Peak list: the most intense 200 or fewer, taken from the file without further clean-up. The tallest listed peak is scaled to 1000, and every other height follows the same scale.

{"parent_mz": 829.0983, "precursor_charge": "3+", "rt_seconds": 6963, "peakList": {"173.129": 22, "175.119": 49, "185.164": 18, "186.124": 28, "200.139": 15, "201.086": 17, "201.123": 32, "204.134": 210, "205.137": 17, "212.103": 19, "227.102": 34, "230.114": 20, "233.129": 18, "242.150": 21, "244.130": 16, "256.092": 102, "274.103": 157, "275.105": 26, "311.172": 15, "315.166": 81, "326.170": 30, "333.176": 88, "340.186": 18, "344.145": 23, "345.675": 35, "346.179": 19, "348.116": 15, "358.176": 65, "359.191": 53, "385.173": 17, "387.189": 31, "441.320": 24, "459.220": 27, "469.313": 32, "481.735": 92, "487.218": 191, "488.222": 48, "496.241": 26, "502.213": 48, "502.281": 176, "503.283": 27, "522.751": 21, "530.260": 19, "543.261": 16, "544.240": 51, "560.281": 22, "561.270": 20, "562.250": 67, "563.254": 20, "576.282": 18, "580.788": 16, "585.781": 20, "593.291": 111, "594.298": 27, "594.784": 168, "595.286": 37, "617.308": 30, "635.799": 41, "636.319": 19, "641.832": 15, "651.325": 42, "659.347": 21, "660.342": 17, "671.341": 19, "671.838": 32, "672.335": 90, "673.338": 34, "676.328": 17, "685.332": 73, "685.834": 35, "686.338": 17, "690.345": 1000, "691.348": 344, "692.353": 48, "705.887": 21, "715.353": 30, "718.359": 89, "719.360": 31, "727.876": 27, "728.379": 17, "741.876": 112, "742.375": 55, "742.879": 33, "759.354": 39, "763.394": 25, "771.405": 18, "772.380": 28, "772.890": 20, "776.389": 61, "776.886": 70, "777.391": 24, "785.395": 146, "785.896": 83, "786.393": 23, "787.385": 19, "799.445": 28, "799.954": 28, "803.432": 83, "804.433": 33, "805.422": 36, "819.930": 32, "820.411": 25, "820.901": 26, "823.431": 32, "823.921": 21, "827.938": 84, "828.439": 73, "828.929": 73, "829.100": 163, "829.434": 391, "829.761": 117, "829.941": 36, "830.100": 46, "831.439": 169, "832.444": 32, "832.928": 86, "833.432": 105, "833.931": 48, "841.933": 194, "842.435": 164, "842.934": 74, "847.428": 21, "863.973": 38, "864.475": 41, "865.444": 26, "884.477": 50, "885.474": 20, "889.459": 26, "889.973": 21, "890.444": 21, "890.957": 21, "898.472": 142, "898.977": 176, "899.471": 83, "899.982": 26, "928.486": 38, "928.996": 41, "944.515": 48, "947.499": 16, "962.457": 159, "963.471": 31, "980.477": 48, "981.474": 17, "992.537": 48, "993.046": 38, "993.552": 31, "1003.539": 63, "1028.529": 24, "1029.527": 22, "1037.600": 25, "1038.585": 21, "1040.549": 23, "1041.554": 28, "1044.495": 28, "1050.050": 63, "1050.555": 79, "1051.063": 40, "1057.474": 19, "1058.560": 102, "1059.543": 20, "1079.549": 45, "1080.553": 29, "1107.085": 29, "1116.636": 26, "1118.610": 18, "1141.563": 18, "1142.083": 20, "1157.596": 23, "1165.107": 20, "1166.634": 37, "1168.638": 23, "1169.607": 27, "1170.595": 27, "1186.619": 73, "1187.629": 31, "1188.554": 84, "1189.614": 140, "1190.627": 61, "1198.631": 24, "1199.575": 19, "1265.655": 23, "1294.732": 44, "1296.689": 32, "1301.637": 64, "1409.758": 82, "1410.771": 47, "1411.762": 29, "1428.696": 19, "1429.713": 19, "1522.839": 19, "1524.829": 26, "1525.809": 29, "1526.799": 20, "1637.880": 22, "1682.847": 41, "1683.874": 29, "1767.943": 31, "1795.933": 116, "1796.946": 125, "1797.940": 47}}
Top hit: ASDLDKEERPEVLSLLPPYEGK (confidence 50%); ASDLDKEERPEVLSLIPPYEGK (confidence 50%)
Neutral mass: 2484.273 Da
Assigned peaks, taking the likeliest candidate: 173.129 int. LS-CO, 186.124 y_2-H2O, 201.123 int. LS, 204.134 y_2, 205.137 y_2 M+1, 227.102 int. PE, 244.130 int. DK, 256.092 b_3-H2O, 274.103 b_3, 275.105 b_3 M+1, 315.166 y_3-H2O, 326.170 int. PEV, 333.176 y_3, 344.145 int. DLD, 345.675 y_6^2, 346.179 y_6^2 M+1, 358.176 int. PPY, 359.191 a_4, 387.189 b_4, 487.218 int. PPYE, 488.222 int. PPYE M+1, 496.241 y_4, 502.213 b_5, 502.281 y_9^2, 522.751 b_9^2, 544.240 int. PPYEG, 593.291 y_5, 594.298 y_5 M+1, 635.799 b_11^2, 672.335 y_6-H2O, 673.338 y_6-H2O M+1, 676.328 b_12-H2O^2, 685.332 b_12^2, 685.834 b_12^2 M+1, 686.338 b_12^2 M+2, 690.345 y_6, 691.348 y_6 M+1, 692.353 y_6 M+2, 741.876 b_13^2, 742.375 b_13^2 M+1, 742.879 b_13^2 M+2, 759.354 b_7, 776.389 b_14-H2O^2, 776.886 b_14-NH3^2, 777.391 b_14-NH3^2 M+1, 785.395 b_14^2, 785.896 b_14^2 M+1, 786.393 b_14^2 M+2, 799.445 y_14^2, 803.432 y_7, 804.433 y_7 M+1, 805.422 y_21^3, 823.431 p-NH3^3, 829.100 p^3, 829.434 p^3 M+1, 829.761 p^3 M+2, 830.100 p^3 M+3, 832.928 b_15-H2O^2, 833.432 b_15-NH3^2, 833.931 b_15-NH3^2 M+1, 841.933 b_15^2, 842.435 b_15^2 M+1, 842.934 b_15^2 M+2, 863.973 y_15^2, 864.475 y_15^2 M+1, 889.459 b_16-H2O^2, 889.973 b_16-NH3^2, 898.472 b_16^2, 898.977 b_16^2 M+1, 899.471 b_16^2 M+2, 928.486 y_16^2, 992.537 y_17^2, 993.046 y_17^2 M+1, 993.552 y_17^2 M+2, 1003.539 y_9, 1041.554 y_18-NH3^2, 1044.495 b_9, 1050.050 y_18^2, 1050.555 y_18^2 M+1, 1051.063 y_18^2 M+2, 1116.636 y_10, 1141.563 b_10, 1198.631 y_21-H2O^2, 1682.847 b_15, 1767.943 a_16, 1795.933 b_16, 1796.946 b_16 M+1, 1797.940 b_16 M+2

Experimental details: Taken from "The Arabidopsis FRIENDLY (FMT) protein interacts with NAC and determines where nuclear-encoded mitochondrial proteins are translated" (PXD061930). Organism of origin: Arabidopsis thaliana. Seedlings grown 8 days in liquid medium, labelled 6 h with 100 µM biotin (optionally 1 h cycloheximide pre-treatment); streptavidin purification of biotinylated proteins, on-bead trypsin digestion; EASY-nLC 1000 with Q Exactive Plus. Sample conditions: material: seedlings; time: 8 days growth, 6 h biotin labelling; medium: liquid medium; extract: streptavidin-purified biotinylated proteins, on-bead trypsin digest. Digestion enzyme: trypsin. What were the spectra measured on? Q Exactive Plus.